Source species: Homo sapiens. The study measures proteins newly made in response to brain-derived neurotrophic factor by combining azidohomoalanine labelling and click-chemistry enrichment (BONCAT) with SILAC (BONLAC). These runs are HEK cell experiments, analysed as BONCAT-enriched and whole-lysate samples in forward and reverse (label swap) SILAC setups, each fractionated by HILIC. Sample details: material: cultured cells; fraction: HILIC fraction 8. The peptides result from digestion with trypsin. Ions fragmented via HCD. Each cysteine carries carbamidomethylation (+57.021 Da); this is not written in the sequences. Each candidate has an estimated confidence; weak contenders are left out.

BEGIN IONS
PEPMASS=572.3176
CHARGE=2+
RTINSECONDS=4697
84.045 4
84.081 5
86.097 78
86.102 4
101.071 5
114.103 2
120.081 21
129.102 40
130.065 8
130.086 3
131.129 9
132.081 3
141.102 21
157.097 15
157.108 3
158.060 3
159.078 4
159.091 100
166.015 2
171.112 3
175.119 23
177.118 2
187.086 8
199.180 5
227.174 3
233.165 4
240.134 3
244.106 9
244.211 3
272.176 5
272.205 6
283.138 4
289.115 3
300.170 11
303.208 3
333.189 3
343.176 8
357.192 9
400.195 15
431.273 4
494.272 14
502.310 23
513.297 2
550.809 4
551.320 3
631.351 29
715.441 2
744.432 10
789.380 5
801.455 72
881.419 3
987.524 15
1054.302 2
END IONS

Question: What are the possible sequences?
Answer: (+43.01)-LWGLEAQKR (0.99)

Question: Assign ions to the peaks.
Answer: 159.091 is W immonium, 86.097 is L/I immonium, 801.455 is y7, 129.102 is a1, 631.351 is y5, 502.310 is y4, 175.119 is y1, 157.097 is b1, 987.524 is y8, 400.195 is b3, 494.272 is y8²⁺, 744.432 is y6, 244.106 is int(WG), 357.192 is int(WGL), 343.176 is b2, 101.071 is Q immonium, 84.081 is K-NH3 immonium, 431.273 is y3, 84.045 is E-H2O immonium, 157.108 is y1-H2O, 171.112 is int(GL), 303.208 is y2